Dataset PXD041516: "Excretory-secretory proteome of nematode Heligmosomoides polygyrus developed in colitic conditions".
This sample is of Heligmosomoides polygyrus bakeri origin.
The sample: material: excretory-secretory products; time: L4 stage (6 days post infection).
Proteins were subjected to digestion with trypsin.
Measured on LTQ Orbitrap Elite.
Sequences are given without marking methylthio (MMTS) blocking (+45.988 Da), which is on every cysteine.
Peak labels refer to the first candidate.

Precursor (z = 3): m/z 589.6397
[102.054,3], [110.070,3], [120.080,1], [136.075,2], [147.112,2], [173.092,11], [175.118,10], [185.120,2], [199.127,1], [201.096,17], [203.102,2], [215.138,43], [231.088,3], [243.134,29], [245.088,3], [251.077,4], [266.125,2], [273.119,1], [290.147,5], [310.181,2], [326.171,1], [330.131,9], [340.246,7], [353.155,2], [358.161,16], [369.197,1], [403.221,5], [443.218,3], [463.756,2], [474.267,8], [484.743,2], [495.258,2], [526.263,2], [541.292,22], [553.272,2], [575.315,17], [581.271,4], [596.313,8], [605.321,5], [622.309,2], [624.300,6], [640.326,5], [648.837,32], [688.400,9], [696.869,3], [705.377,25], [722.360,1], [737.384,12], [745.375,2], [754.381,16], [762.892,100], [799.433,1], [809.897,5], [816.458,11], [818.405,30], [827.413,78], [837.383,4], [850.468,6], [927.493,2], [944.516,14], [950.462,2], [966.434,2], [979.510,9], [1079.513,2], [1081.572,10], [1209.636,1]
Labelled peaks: 102.05 is imm E, 110.07 is imm H, 173.09 is internal TA, 175.12 is y(1), 215.14 is a(2), 243.13 is b(2), 266.13 is internal QH, 273.12 is y(2)-NH3, 290.15 is y(2), 353.16 is internal SQH, 358.16 is b(3), 463.76 is y(8)-H2O²⁺, 474.27 is y(4), 541.29 is y(9)²⁺, 575.32 is y(5), 596.31 is y(10)-H2O²⁺, 605.32 is y(10)²⁺, 640.33 is y(11)-NH3²⁺, 648.84 is y(11)²⁺, 688.40 is y(6), 696.87 is y(12)-NH3²⁺, 705.38 is y(12)²⁺, 754.38 is y(13)-NH3²⁺, 762.89 is y(13)²⁺, 799.43 is y(7)-NH3, 816.46 is y(7), 818.41 is y(14)-H2O²⁺, 827.41 is y(14)²⁺, 927.49 is y(8)-NH3, 944.52 is y(8), 1079.51 is b(9), 1081.57 is y(9), 1209.64 is y(10)
Putative IDs:
- IEDLSQHQQLTAIDR [99%]
Mods: none; Formula: C74H123N23O27; Precursor error: +0.8 ppm; Cleavages seen: 13 of 14; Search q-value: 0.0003; Source protein: NAC-A/B domain-containing protein (HPBE_LOCUS7020, A0A183FJ63); Position in protein: 111-125; Species: Heligmosomoides polygyrus; Observed mass: 1765.897 Da; Residues whose order the peaks leave open: A12-I13